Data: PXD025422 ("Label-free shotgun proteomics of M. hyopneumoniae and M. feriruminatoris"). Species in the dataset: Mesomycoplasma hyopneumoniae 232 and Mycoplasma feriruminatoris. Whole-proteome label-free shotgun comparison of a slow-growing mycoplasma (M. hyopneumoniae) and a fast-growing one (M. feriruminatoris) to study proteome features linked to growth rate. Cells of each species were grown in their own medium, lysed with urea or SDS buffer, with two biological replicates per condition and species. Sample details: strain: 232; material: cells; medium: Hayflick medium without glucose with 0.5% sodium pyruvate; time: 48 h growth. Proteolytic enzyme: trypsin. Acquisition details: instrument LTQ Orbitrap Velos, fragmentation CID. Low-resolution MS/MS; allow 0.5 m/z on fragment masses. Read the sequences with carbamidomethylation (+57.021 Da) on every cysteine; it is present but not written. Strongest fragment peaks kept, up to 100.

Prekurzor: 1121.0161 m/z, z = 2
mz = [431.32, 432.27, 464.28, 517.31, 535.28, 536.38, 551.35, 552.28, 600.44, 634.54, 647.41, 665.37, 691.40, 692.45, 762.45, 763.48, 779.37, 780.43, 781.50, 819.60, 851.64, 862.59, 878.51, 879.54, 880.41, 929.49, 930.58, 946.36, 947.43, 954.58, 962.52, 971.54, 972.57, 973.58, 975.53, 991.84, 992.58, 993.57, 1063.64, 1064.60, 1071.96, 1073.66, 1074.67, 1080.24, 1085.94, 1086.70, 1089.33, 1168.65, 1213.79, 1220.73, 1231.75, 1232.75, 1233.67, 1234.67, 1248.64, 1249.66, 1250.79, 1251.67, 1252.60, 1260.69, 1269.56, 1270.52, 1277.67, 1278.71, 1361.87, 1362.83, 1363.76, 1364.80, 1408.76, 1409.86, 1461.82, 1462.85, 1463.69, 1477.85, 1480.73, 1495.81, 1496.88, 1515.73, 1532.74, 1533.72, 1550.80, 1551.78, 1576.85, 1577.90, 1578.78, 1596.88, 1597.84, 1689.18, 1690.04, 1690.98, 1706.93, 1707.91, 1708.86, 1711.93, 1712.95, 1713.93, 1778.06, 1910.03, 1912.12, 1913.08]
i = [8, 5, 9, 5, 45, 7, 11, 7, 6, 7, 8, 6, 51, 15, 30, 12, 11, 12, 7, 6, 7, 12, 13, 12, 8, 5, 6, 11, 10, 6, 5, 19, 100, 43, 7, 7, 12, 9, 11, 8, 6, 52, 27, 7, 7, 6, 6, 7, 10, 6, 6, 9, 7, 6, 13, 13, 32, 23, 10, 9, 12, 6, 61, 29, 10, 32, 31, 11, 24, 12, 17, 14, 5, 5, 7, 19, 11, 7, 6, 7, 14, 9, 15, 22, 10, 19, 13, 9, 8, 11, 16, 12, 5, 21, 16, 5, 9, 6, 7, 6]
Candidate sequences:
- NSQSLDTSMGM(ox)TPLAGVAMGTR (weak, 50%)
- NSQSIDTSMGM(ox)TPLAGVAMGTR (weak, 50%)
The sequence fits with Ile and with Leu.
Matched peaks for the leading candidate: 464.28 (y(4)), 517.31 (y(5)-H2O), 535.28 (y(5)), 536.38 (y(5)+i), 634.54 (y(6)), 691.40 (y(7)), 692.45 (y(7)+i), 762.45 (y(8)), 763.48 (y(8)+i), 954.58 (y(10)-H2O), 972.57 (y(10)), 973.58 (y(10)+i), 1073.66 (y(11)), 1074.67 (y(11)+i), 1168.65 (b(11)), 1220.73 (y(12)), 1260.69 (y(13)-NH3), 1269.56 (b(12)), 1270.52 (b(12)+i), 1277.67 (y(13)), 1278.71 (y(13)+i), 1408.76 (y(14)), 1409.86 (y(14)+i), 1477.85 (y(15)-H2O), 1495.81 (y(15)), 1496.88 (y(15)+i), 1532.74 (b(15)-H2O), 1533.72 (b(15)-NH3), 1550.80 (b(15)), 1551.78 (b(15)+i), 1596.88 (y(16)), 1597.84 (y(16)+i), 1706.93 (b(17)), 1707.91 (b(17)+i), 1711.93 (y(17)), 1712.95 (y(17)+i), 1912.12 (y(19)), 1913.08 (y(19)+i)